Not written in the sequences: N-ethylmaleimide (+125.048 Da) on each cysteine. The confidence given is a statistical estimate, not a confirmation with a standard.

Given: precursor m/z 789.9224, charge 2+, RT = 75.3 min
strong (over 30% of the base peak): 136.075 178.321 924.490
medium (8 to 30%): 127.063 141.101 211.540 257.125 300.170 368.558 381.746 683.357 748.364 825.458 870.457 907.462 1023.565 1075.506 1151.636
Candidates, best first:
1. LWQQVLQGDNLHK 0.90
Formula: C71H111N21O20; Precursor mass error: -0.7 ppm; Share of listed intensity explained: 37%; Bond coverage: 5 of 12; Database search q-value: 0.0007; Observed mass: 1577.830 Da
Fragment ions: {"300.170": "b2", "683.357": "y6", "907.462": "y8-17", "924.490": "y8", "1023.565": "y9", "1151.636": "y10"}

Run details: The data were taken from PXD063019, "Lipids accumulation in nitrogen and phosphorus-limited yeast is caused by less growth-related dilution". Species listed for the study: Yarrowia lipolytica and Rhodotorula toruloides. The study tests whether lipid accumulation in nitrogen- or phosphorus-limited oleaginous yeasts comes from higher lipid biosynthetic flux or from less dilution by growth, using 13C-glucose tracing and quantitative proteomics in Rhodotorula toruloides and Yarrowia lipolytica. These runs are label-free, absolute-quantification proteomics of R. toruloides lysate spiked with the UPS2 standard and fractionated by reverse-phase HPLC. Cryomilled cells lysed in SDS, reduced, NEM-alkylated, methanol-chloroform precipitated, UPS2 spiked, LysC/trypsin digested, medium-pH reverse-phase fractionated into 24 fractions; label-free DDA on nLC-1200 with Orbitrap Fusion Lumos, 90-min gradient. Recorded for this sample: strain: IFO0880; material: cells; method: label-free data-dependent acquisition, Orbitrap Fusion Lumos. Proteolysis: trypsin. Fragmented by HCD.